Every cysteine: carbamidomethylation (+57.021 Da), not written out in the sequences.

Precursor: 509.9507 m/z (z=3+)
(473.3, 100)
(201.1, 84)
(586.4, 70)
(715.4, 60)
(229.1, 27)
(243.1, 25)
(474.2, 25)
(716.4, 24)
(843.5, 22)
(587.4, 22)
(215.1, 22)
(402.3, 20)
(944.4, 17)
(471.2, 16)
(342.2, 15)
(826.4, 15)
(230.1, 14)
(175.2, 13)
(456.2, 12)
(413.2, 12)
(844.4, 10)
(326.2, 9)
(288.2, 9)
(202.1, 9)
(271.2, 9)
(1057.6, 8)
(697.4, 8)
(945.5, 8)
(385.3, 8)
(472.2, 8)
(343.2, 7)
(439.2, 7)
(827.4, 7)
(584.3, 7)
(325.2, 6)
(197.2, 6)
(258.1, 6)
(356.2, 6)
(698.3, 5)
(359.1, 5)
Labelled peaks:
mz,ion
175.2,y1
288.2,y2
402.3,y3
473.3,y4
586.4,y5
715.4,y6
843.5,y7
944.4,y8
1057.6,y9
229.1,b2
342.2,b3
471.2,b4
584.3,b5
271.2,y2-NH3
385.3,y3-NH3
456.2,y4-NH3
697.4,y6-H2O
826.4,y7-NH3
413.2,y7-H2O^2
325.2,b3-NH3
201.1,a2
474.2,y4 iso1
587.4,y5 iso1
716.4,y6 iso1
827.4,y7-NH3 iso1
844.4,y7 iso1
945.5,y8 iso1
First choice: DLLELTQEIANLR (0.99)
PTMs: none
Precursor error: -0.1 ppm
Cleavages seen: 11 of 12
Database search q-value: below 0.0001
Protein match: Uncharacterized protein (Tery_2890, Q110L4)
Position in protein: 103-115
Taxon: Trichodesmium erythraeum

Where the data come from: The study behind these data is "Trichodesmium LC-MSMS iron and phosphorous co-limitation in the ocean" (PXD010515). The sample under study is from Trichodesmium erythraeum IMS101. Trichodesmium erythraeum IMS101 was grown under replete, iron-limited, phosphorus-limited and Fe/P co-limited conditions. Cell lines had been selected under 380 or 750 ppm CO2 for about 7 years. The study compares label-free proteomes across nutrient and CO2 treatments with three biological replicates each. Recorded for this sample: strain: IMS101. The proteins were cleaved with trypsin. Instrument | Orbitrap Fusion. Fragments were measured at unit resolution, so match them within 0.5 m/z.